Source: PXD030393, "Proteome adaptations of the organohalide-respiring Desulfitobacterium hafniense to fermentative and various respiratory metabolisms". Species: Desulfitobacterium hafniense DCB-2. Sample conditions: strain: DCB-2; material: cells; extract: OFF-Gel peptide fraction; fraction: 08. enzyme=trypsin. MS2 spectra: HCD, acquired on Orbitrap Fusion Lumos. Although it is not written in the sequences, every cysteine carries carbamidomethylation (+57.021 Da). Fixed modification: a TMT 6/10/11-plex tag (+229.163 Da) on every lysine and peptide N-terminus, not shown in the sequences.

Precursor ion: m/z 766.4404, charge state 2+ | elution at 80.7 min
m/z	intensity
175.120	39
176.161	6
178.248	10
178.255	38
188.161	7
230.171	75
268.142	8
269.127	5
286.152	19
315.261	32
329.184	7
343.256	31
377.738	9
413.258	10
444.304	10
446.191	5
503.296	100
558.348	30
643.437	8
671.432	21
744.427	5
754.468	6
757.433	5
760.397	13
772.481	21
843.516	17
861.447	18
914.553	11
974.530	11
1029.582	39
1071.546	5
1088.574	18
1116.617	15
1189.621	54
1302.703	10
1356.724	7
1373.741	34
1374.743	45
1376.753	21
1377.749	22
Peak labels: y1 = 175.120, intact tag = 230.171, y2-NH3 = 286.152, a1 = 315.261, int(TNL) = 329.184, b1 = 343.256, b2 = 444.304, y4 = 503.296, b3 = 558.348, a4 = 643.437, b4 = 671.432, b5-H2O = 754.468, p-H2O++ = 757.433, y7 = 760.397, b5 = 772.481, b6 = 843.516, y8 = 861.447, b7 = 914.553, y9 = 974.530, b8 = 1029.582, y10-NH3 = 1071.546, y10 = 1088.574, b9 = 1116.617, y11 = 1189.621
Call: ITNLTAADSIQR - 99%
Modified residues: only the fixed ones; Molecular formula: C62[13C]4H115N18[15N]O22; Calculated monoisotopic mass: 1530.8569 Da; Intensity explained: 71%; Bonds covered: 10 of 11; Protein match: Acetolactate synthase small subunit (Dhaf_3616, B8FQU6); Organism: Desulfitobacterium hafniense; Neutral mass: 1530.866 Da; Stretches of unproven order: I10-Q11